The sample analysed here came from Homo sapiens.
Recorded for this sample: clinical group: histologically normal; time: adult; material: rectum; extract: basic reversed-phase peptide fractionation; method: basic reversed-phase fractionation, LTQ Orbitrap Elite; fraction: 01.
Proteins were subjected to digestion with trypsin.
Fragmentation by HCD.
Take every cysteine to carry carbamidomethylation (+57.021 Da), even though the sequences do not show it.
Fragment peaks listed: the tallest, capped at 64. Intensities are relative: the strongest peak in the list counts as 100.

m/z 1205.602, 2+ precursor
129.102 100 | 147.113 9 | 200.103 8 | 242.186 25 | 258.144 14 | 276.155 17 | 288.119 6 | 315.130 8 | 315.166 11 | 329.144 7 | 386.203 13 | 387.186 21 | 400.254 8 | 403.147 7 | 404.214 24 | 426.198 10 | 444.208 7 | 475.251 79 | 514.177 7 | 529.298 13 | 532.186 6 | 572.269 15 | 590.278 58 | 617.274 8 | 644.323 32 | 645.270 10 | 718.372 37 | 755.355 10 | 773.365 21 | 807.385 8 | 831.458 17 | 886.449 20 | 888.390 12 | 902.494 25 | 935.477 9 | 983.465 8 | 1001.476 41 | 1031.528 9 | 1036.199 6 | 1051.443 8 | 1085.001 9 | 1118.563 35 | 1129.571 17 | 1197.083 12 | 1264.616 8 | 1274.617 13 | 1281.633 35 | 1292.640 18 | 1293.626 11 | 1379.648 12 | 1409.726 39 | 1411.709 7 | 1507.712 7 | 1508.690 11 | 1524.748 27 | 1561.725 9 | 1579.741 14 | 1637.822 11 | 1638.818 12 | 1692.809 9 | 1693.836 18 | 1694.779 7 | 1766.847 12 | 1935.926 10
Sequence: LKGTEDELDKYSEALKDAQEK
Match confidence: firm
Also possible: n/a
Monoisotopic mass: 2409.1911 Da; Explained intensity: 87%; Bond coverage: 18 of 20
What each peak is: 129.102 = y1-18, 147.113 = y1, 200.103 = int. AQ, 242.186 = b2, 258.144 = y2-18, 276.155 = y2, 288.119 = int. GTE, 315.130 = int. DAQ, 315.166 = int. KDA, 329.144 = int. AQE, 386.203 = y3-18, 387.186 = y3-17, 400.254 = b4, 403.147 = int. GTED, 404.214 = y3, 475.251 = y4, 529.298 = b5, 572.269 = y5-18, 590.278 = y5, 644.323 = b6, 718.372 = y6, 755.355 = b7-18, 773.365 = b7, 831.458 = y7, 886.449 = b8, 902.494 = y8, 983.465 = b9-18, 1001.476 = b9, 1031.528 = y9, 1085.001 = y19^2+, 1118.563 = y10, 1129.571 = b10, 1197.083 = precursor-17^2+, 1264.616 = y11-17, 1274.617 = b11-18, 1281.633 = y11, 1292.640 = b11, 1379.648 = b12, 1409.726 = y12, 1507.712 = y13-17, 1508.690 = b13, 1524.748 = y13, 1561.725 = b14-18, 1579.741 = b14, 1637.822 = y14, 1638.818 = y14 M+1, 1692.809 = b15, 1935.926 = b17